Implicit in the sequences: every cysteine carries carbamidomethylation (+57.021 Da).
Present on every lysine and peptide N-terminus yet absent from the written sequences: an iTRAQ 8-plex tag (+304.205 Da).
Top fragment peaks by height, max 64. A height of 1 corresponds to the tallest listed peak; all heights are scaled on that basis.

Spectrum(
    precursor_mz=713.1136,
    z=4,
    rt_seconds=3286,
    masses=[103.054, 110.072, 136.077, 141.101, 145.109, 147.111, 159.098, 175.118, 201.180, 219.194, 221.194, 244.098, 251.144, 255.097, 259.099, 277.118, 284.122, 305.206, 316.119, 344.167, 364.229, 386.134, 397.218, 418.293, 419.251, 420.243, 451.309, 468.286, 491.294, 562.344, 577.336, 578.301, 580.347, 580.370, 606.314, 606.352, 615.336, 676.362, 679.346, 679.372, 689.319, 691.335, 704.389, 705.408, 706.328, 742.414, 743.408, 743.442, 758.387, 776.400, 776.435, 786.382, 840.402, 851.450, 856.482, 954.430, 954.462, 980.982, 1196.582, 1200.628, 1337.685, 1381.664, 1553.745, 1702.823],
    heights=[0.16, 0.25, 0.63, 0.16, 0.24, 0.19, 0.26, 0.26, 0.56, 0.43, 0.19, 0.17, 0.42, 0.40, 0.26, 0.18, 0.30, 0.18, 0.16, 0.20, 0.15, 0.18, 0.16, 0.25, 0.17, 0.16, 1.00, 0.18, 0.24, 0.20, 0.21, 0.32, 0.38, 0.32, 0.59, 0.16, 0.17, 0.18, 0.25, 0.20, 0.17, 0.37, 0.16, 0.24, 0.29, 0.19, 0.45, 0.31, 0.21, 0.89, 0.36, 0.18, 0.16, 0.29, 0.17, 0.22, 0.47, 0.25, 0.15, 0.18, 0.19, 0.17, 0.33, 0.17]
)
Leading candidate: YFTQQLDHFSFLELPTFQQR (0.90)
Molecular formula: C127[13C]7H193N32[15N]O36
Theoretical neutral mass: 2848.4491 Da
Error: -8.4 ppm
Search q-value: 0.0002
Ions assigned: imm(H) = 110.07 | imm(Y) = 136.08 | y(1) = 175.12 | y(4) = 578.30 | b(2) = 615.34 | y(5) = 679.35 | y(6)-H2O = 758.39 | y(6) = 776.40 | b(10)^2 = 786.38 | b(13)^2 = 980.98 | b(7) = 1200.63 | b(8) = 1337.69 | b(10)-H2O = 1553.75

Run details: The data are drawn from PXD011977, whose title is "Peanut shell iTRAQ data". Species of origin: Arachis hypogaea. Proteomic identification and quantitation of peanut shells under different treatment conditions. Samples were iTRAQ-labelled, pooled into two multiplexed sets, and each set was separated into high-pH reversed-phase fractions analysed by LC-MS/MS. Recorded for this sample: run type: fraction series; material: shell; extract: high-pH reversed-phase peptide fraction; itraq channels: mixed treatment conditions. Protease used: trypsin. The instrument used was TripleTOF 5600.